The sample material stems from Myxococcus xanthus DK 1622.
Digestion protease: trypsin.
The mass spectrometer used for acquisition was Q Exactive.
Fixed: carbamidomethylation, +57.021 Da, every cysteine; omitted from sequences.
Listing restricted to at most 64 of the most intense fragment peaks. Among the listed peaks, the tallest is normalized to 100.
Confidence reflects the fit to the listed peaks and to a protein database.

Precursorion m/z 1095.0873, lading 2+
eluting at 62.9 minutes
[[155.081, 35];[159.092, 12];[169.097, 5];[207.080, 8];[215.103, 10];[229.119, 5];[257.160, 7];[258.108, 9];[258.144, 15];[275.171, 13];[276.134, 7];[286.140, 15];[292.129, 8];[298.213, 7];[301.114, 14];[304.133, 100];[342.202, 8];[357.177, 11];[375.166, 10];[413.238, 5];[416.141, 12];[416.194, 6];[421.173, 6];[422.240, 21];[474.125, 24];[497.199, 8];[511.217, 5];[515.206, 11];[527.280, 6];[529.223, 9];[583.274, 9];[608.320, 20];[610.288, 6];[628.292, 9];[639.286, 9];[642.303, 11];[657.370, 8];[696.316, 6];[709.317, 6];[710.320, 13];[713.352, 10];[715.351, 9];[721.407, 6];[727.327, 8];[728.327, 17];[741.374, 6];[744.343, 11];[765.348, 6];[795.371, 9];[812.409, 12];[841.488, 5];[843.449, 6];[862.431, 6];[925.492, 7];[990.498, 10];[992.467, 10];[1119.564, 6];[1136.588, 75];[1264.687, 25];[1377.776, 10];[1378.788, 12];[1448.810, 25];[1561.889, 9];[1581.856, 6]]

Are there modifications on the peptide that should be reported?
No modifications to list.

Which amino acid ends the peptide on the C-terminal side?
Lysine (K).

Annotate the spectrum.
275.171  y(2) +QK
422.240  y(3) +F
608.320  y(4) +W
721.407  y(5) +I
1136.588  y(9)
1264.687  y(10) +K
1377.776  y(11) +L
1448.810  y(12) +A
1561.889  y(13) +L
215.103  b(2) +VD
515.206  b(5) +GQD
628.292  b(6) +L
741.374  b(7) +L
812.409  b(8) +A
925.492  b(9) +L
1581.856  b(15)
257.160  y(2)-H2O
258.144  y(2)-NH3
1119.564  y(9)-NH3
497.199  b(5)-H2O
610.288  b(6)-H2O
298.213  int LLA
301.114  int DGQ
342.202  int DLL
357.177  int QDL
413.238  int DLLA
416.141  int DGQD
416.194  int PGFN
715.351  int PGFNIW
159.092  Imm-W
1378.788  y(11) isotope

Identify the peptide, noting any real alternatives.
VDGQDLLALKPGFNIWFQK (0.99)

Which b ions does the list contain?
b2, b5, b6, b7, b8, b9 and b15.

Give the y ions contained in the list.
y2, y3, y4, y5, y9, y10, y11, y12 and y13.

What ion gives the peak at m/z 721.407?
The ion observed at m/z 721.407 is y(5). It represents the last 5 residues (IWFQK), charge 1+.